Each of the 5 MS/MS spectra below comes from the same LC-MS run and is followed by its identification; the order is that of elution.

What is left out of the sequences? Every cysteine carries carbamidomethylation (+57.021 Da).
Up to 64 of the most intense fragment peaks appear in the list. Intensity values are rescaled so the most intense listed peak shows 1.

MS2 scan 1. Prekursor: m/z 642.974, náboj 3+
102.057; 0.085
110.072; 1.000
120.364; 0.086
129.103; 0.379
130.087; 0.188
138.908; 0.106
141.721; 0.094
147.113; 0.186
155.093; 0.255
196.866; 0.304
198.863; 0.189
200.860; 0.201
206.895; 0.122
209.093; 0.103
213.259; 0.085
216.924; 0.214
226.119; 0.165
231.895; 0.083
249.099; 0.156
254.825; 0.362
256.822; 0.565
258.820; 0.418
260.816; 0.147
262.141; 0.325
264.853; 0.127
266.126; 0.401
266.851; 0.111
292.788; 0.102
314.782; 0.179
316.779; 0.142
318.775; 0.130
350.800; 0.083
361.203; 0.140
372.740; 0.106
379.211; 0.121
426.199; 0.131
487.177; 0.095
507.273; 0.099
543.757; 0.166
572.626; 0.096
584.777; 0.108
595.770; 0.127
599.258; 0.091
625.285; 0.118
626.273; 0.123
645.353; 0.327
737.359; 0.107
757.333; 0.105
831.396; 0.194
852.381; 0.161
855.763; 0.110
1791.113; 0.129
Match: HQIQTEDKDNQNNVDK with an M+1 precursor
Assignment confidence: 95%
Other possibilities: none close
Calculated monoisotopic mass: 1924.8875 Da | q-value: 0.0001 | Protein: Utp4p (UTP4, A0A1D8PJD3) | Species: Candida albicans | Residues whose order the peaks leave open: H1-Q2, T5-E6, K8-D9, N10-N13
Identified fragments:
102.057; 0.085 (E immonium)
110.072; 1.000 (H immonium)
120.364; 0.086 (unassigned)
129.103; 0.379 (y1-H2O)
130.087; 0.188 (y1-NH3)
138.908; 0.106 (unassigned)
141.721; 0.094 (unassigned)
147.113; 0.186 (y1)
155.093; 0.255 (unassigned)
196.866; 0.304 (unassigned)
198.863; 0.189 (unassigned)
200.860; 0.201 (unassigned)
206.895; 0.122 (unassigned)
209.093; 0.103 (unassigned)
213.259; 0.085 (unassigned)
216.924; 0.214 (unassigned)
226.119; 0.165 (unassigned)
231.895; 0.083 (unassigned)
249.099; 0.156 (b2-NH3)
254.825; 0.362 (unassigned)
256.822; 0.565 (unassigned)
258.820; 0.418 (unassigned)
260.816; 0.147 (unassigned)
262.141; 0.325 (y2)
264.853; 0.127 (unassigned)
266.126; 0.401 (b2)
266.851; 0.111 (unassigned)
292.788; 0.102 (unassigned)
314.782; 0.179 (unassigned)
316.779; 0.142 (unassigned)
318.775; 0.130 (unassigned)
350.800; 0.083 (unassigned)
361.203; 0.140 (y3)
372.740; 0.106 (unassigned)
379.211; 0.121 (b3)
426.199; 0.131 (unassigned)
487.177; 0.095 (unassigned)
507.273; 0.099 (b4)
543.757; 0.166 (unassigned)
572.626; 0.096 (unassigned)
584.777; 0.108 (unassigned)
595.770; 0.127 (unassigned)
599.258; 0.091 (unassigned)
625.285; 0.118 (unassigned)
626.273; 0.123 (unassigned)
645.353; 0.327 (unassigned)
737.359; 0.107 (b6)
757.333; 0.105 (unassigned)
831.396; 0.194 (y7)
852.381; 0.161 (b7)
855.763; 0.110 (unassigned)
1791.113; 0.129 (unassigned)

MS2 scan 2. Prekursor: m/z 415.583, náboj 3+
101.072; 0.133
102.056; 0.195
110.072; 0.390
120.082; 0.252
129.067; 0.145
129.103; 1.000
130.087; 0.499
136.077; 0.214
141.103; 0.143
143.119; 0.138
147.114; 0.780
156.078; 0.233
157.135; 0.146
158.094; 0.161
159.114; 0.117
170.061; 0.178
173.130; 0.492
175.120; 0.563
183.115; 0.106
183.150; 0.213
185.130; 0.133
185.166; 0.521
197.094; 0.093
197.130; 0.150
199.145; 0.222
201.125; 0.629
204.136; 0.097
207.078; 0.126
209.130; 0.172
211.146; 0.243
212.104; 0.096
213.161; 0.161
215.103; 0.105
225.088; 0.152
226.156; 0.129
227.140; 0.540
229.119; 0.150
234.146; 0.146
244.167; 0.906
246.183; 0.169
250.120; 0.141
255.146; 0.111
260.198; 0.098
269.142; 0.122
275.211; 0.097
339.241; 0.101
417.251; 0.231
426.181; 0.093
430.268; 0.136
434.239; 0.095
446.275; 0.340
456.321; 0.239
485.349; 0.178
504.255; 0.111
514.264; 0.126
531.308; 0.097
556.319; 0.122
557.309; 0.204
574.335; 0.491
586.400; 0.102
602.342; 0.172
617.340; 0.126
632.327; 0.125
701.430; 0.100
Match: VLAGTTDTPLKK with an M+1 precursor
Assignment confidence: 99%
Other possibilities: none close
Calculated monoisotopic mass: 1242.7184 Da | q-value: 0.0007 | Protein: Glycerol-3-phosphate dehydrogenase (GUT2, A0A1D8PMP1) | Species: Candida albicans | Residues whose order the peaks leave open: V1-L2, A3-T6, P9-L10
Identified fragments:
101.072; 0.133 (unassigned)
102.056; 0.195 (unassigned)
110.072; 0.390 (unassigned)
120.082; 0.252 (unassigned)
129.067; 0.145 (unassigned)
129.103; 1.000 (y1-H2O)
130.087; 0.499 (y1-NH3)
136.077; 0.214 (unassigned)
141.103; 0.143 (unassigned)
143.119; 0.138 (unassigned)
147.114; 0.780 (y1)
156.078; 0.233 (unassigned)
157.135; 0.146 (unassigned)
158.094; 0.161 (unassigned)
159.114; 0.117 (unassigned)
170.061; 0.178 (unassigned)
173.130; 0.492 (unassigned)
175.120; 0.563 (unassigned)
183.115; 0.106 (unassigned)
183.150; 0.213 (unassigned)
185.130; 0.133 (unassigned)
185.166; 0.521 (a2)
197.094; 0.093 (unassigned)
197.130; 0.150 (unassigned)
199.145; 0.222 (unassigned)
201.125; 0.629 (unassigned)
204.136; 0.097 (unassigned)
207.078; 0.126 (unassigned)
209.130; 0.172 (unassigned)
211.146; 0.243 (unassigned)
212.104; 0.096 (unassigned)
213.161; 0.161 (b2)
215.103; 0.105 (unassigned)
225.088; 0.152 (unassigned)
226.156; 0.129 (unassigned)
227.140; 0.540 (unassigned)
229.119; 0.150 (unassigned)
234.146; 0.146 (unassigned)
244.167; 0.906 (unassigned)
246.183; 0.169 (unassigned)
250.120; 0.141 (unassigned)
255.146; 0.111 (unassigned)
260.198; 0.098 (unassigned)
269.142; 0.122 (unassigned)
275.211; 0.097 (y2)
339.241; 0.101 (unassigned)
417.251; 0.231 (unassigned)
426.181; 0.093 (unassigned)
430.268; 0.136 (unassigned)
434.239; 0.095 (unassigned)
446.275; 0.340 (unassigned)
456.321; 0.239 (unassigned)
485.349; 0.178 (y4)
504.255; 0.111 (unassigned)
514.264; 0.126 (unassigned)
531.308; 0.097 (unassigned)
556.319; 0.122 (unassigned)
557.309; 0.204 (unassigned)
574.335; 0.491 (unassigned)
586.400; 0.102 (y5)
602.342; 0.172 (unassigned)
617.340; 0.126 (unassigned)
632.327; 0.125 (unassigned)
701.430; 0.100 (y6)

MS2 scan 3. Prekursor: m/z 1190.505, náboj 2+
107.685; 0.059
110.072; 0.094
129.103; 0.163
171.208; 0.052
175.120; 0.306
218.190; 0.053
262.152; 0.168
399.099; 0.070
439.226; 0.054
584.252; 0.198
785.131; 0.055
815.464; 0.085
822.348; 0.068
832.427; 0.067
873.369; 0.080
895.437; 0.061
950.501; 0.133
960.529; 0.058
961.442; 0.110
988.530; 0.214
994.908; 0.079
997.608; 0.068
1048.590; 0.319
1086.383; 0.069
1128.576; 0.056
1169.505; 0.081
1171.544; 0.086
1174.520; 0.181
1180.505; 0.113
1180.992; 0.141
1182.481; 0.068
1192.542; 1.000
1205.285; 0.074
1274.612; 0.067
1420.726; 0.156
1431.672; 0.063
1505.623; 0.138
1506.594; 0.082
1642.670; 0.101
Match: FKDETDHGFSKEEEDMYDR with an M+2 precursor
Assignment confidence: 90%
Other possibilities: none close
Calculated monoisotopic mass: 2376.9805 Da | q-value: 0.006 | Protein: Respiratory growth induced protein 1 (RGI1, Q59KG2) | Species: Candida albicans | Residues whose order the peaks leave open: F1-D6, G8-K11, E12-D15, M16-D18
Identified fragments:
107.685; 0.059 (unassigned)
110.072; 0.094 (H immonium)
129.103; 0.163 (unassigned)
171.208; 0.052 (unassigned)
175.120; 0.306 (y1)
218.190; 0.053 (unassigned)
262.152; 0.168 (unassigned)
399.099; 0.070 (unassigned)
439.226; 0.054 (unassigned)
584.252; 0.198 (y4)
785.131; 0.055 (unassigned)
815.464; 0.085 (unassigned)
822.348; 0.068 (unassigned)
832.427; 0.067 (unassigned)
873.369; 0.080 (b7)
895.437; 0.061 (unassigned)
950.501; 0.133 (unassigned)
960.529; 0.058 (unassigned)
961.442; 0.110 (unassigned)
988.530; 0.214 (unassigned)
994.908; 0.079 (unassigned)
997.608; 0.068 (unassigned)
1048.590; 0.319 (unassigned)
1086.383; 0.069 (y8)
1128.576; 0.056 (unassigned)
1169.505; 0.081 (unassigned)
1171.544; 0.086 (unassigned)
1174.520; 0.181 (unassigned)
1180.505; 0.113 (precursor-H2O 2+)
1180.992; 0.141 (precursor-NH3 2+)
1182.481; 0.068 (unassigned)
1192.542; 1.000 (unassigned)
1205.285; 0.074 (unassigned)
1274.612; 0.067 (unassigned)
1420.726; 0.156 (unassigned)
1431.672; 0.063 (unassigned)
1505.623; 0.138 (y12)
1506.594; 0.082 (unassigned)
1642.670; 0.101 (y13)

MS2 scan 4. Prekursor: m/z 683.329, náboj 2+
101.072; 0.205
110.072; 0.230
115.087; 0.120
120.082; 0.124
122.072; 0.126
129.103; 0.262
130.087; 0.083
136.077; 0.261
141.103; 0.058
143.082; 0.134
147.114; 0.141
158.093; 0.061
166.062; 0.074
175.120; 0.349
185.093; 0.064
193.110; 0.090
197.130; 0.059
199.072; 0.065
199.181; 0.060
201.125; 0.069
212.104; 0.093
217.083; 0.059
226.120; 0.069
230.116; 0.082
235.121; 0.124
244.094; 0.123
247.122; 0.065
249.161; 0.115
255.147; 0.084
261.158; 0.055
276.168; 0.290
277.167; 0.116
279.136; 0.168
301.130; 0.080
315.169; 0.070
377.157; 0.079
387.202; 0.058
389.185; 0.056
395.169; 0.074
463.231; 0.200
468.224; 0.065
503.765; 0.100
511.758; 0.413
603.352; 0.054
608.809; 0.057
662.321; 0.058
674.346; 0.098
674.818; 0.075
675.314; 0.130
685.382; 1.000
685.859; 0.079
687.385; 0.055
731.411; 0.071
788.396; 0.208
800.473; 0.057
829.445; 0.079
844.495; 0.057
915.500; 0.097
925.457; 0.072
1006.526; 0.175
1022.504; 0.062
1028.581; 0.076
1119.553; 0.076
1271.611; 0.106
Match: LDDPHNQEIER
Assignment confidence: 99%
Other possibilities: none close
Calculated monoisotopic mass: 1364.6321 Da | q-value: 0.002 | Protein: Aconitate hydratase, mitochondrial (ACO1, P82611) | Species: Candida albicans | Termini: one end was not made by the enzyme | Residues whose order the peaks leave open: L1-D3, Q7-E10
Identified fragments:
101.072; 0.205 (Q immonium)
110.072; 0.230 (H immonium)
115.087; 0.120 (unassigned)
120.082; 0.124 (unassigned)
122.072; 0.126 (unassigned)
129.103; 0.262 (unassigned)
130.087; 0.083 (unassigned)
136.077; 0.261 (unassigned)
141.103; 0.058 (unassigned)
143.082; 0.134 (unassigned)
147.114; 0.141 (unassigned)
158.093; 0.061 (y1-NH3)
166.062; 0.074 (unassigned)
175.120; 0.349 (y1)
185.093; 0.064 (unassigned)
193.110; 0.090 (unassigned)
197.130; 0.059 (unassigned)
199.072; 0.065 (unassigned)
199.181; 0.060 (unassigned)
201.125; 0.069 (a2)
212.104; 0.093 (unassigned)
217.083; 0.059 (unassigned)
226.120; 0.069 (unassigned)
230.116; 0.082 (unassigned)
235.121; 0.124 (unassigned)
244.094; 0.123 (unassigned)
247.122; 0.065 (unassigned)
249.161; 0.115 (unassigned)
255.147; 0.084 (unassigned)
261.158; 0.055 (unassigned)
276.168; 0.290 (unassigned)
277.167; 0.116 (unassigned)
279.136; 0.168 (unassigned)
301.130; 0.080 (unassigned)
315.169; 0.070 (unassigned)
377.157; 0.079 (unassigned)
387.202; 0.058 (unassigned)
389.185; 0.056 (unassigned)
395.169; 0.074 (unassigned)
463.231; 0.200 (y7 2+)
468.224; 0.065 (unassigned)
503.765; 0.100 (unassigned)
511.758; 0.413 (y8 2+)
603.352; 0.054 (unassigned)
608.809; 0.057 (unassigned)
662.321; 0.058 (unassigned)
674.346; 0.098 (y5)
674.818; 0.075 (precursor-NH3 2+)
675.314; 0.130 (unassigned)
685.382; 1.000 (unassigned)
685.859; 0.079 (unassigned)
687.385; 0.055 (unassigned)
731.411; 0.071 (unassigned)
788.396; 0.208 (y6)
800.473; 0.057 (unassigned)
829.445; 0.079 (unassigned)
844.495; 0.057 (unassigned)
915.500; 0.097 (unassigned)
925.457; 0.072 (y7)
1006.526; 0.175 (unassigned)
1022.504; 0.062 (y8)
1028.581; 0.076 (unassigned)
1119.553; 0.076 (unassigned)
1271.611; 0.106 (unassigned)

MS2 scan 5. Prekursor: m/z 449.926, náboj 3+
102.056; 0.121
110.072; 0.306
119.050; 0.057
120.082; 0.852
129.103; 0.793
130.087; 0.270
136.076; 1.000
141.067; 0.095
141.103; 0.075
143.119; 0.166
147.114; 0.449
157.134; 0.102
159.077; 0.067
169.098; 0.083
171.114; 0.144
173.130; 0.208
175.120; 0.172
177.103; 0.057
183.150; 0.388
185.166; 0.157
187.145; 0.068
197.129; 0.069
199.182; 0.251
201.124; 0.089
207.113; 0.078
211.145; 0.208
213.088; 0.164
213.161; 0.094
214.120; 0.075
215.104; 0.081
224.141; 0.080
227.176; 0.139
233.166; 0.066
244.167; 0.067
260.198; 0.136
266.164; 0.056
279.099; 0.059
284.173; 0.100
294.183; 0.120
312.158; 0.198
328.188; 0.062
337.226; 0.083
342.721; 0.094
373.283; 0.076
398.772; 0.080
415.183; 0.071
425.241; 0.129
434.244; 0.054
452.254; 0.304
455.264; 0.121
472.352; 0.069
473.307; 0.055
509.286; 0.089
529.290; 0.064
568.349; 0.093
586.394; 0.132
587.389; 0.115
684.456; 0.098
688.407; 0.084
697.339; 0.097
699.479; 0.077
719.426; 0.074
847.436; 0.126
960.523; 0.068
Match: IKEEYPDVLIK with an M+1 precursor
Assignment confidence: 85%
Other possibilities: none close
Calculated monoisotopic mass: 1345.7493 Da | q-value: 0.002 | Protein: FAR1 domain-containing protein (CGA1, A0A1D8PFM7) | Species: Candida albicans | Residues whose order the peaks leave open: I1-Y5, P6-D7
Identified fragments:
102.056; 0.121 (E immonium)
110.072; 0.306 (unassigned)
119.050; 0.057 (unassigned)
120.082; 0.852 (unassigned)
129.103; 0.793 (y1-H2O)
130.087; 0.270 (y1-NH3)
136.076; 1.000 (Y immonium)
141.067; 0.095 (unassigned)
141.103; 0.075 (unassigned)
143.119; 0.166 (unassigned)
147.114; 0.449 (y1)
157.134; 0.102 (unassigned)
159.077; 0.067 (unassigned)
169.098; 0.083 (unassigned)
171.114; 0.144 (unassigned)
173.130; 0.208 (unassigned)
175.120; 0.172 (unassigned)
177.103; 0.057 (unassigned)
183.150; 0.388 (unassigned)
185.166; 0.157 (unassigned)
187.145; 0.068 (y3 2+)
197.129; 0.069 (unassigned)
199.182; 0.251 (unassigned)
201.124; 0.089 (unassigned)
207.113; 0.078 (unassigned)
211.145; 0.208 (unassigned)
213.088; 0.164 (unassigned)
213.161; 0.094 (unassigned)
214.120; 0.075 (unassigned)
215.104; 0.081 (unassigned)
224.141; 0.080 (unassigned)
227.176; 0.139 (unassigned)
233.166; 0.066 (unassigned)
244.167; 0.067 (unassigned)
260.198; 0.136 (y2)
266.164; 0.056 (unassigned)
279.099; 0.059 (unassigned)
284.173; 0.100 (unassigned)
294.183; 0.120 (unassigned)
312.158; 0.198 (internal-PDV)
328.188; 0.062 (internal-DVL)
337.226; 0.083 (unassigned)
342.721; 0.094 (y6 2+)
373.283; 0.076 (y3)
398.772; 0.080 (unassigned)
415.183; 0.071 (unassigned)
425.241; 0.129 (internal-PDVL)
434.244; 0.054 (unassigned)
452.254; 0.304 (unassigned)
455.264; 0.121 (unassigned)
472.352; 0.069 (y4)
473.307; 0.055 (unassigned)
509.286; 0.089 (unassigned)
529.290; 0.064 (unassigned)
568.349; 0.093 (unassigned)
586.394; 0.132 (unassigned)
587.389; 0.115 (unassigned)
684.456; 0.098 (unassigned)
688.407; 0.084 (unassigned)
697.339; 0.097 (unassigned)
699.479; 0.077 (unassigned)
719.426; 0.074 (unassigned)
847.436; 0.126 (unassigned)
960.523; 0.068 (unassigned)

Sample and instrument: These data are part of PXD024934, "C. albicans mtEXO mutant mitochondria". The biological source of the sample is Candida albicans. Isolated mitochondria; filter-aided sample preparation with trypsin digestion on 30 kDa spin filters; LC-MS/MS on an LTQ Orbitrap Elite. The sample: material: isolated mitochondria; extract: FASP trypsin digest. The digestion used trypsin. Setup: LTQ Orbitrap Elite, HCD.